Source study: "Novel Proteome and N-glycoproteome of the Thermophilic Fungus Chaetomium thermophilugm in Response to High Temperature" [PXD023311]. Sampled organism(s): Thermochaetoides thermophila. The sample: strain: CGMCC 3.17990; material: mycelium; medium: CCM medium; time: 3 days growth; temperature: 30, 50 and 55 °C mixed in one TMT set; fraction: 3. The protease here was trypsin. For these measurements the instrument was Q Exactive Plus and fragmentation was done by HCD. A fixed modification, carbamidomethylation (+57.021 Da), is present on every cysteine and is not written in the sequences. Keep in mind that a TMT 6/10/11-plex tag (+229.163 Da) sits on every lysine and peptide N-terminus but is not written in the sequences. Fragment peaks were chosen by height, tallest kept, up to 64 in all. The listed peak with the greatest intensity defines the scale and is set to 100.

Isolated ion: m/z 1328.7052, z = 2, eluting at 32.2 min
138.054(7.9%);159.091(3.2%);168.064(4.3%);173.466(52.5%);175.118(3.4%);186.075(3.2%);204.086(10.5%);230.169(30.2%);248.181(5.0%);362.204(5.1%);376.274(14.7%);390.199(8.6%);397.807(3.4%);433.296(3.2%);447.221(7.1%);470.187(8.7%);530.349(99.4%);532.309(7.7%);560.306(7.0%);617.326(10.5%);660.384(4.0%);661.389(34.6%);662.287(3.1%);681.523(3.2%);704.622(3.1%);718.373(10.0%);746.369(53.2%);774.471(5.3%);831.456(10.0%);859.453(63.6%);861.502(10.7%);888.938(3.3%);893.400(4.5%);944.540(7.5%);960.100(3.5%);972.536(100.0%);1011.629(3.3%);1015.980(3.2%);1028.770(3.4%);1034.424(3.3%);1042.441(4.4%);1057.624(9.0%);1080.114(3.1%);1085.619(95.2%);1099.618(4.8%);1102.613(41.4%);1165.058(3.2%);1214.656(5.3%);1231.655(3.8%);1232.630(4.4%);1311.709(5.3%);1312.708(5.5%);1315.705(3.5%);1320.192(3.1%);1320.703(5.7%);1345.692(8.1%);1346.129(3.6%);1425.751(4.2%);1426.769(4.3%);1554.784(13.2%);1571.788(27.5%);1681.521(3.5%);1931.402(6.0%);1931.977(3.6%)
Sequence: CGLGELLLPENEPGSSIMPGK [0.99]
PTMs: only the fixed ones
Formula: C110[13C]8H196N26[15N]2O36S2
Calculated mass: 2655.4018 Da
Cleavages seen: 17 of 20
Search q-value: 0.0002
Source protein: fumarate hydratase (CTHT_0012530, G0S168)
Protein positions: 381-401
Organism: Chaetomium thermophilum
Order not fixed by the main ion series: P9-E10, P13-S15
Marked peaks:
- y1+, 376.274
- y2+, 433.296
- y3+, 530.349
- y4+, 661.389
- y5+, 774.471
- y6+, 861.502
- y9+, 1102.613
- y10+, 1231.655
- y11+, 1345.692
- y13+, 1571.788
- b1+, 390.199
- b2+, 447.221
- b3+, 560.306
- b4+, 617.326
- b5+, 746.369
- b6+, 859.453
- b7+, 972.536
- b8+, 1085.619
- b10+, 1311.709
- b11+, 1425.751
- b12+, 1554.784
- a1+, 362.204
- a3+, 532.309
- a5+, 718.373
- a6+, 831.456
- a7+, 944.540
- a8+, 1057.624
- precursor-NH3++, 1320.192
- int PENE, 470.187
- cleaved tag, 230.169
- b10+ iso1, 1312.708
- precursor-NH3++ iso1, 1320.703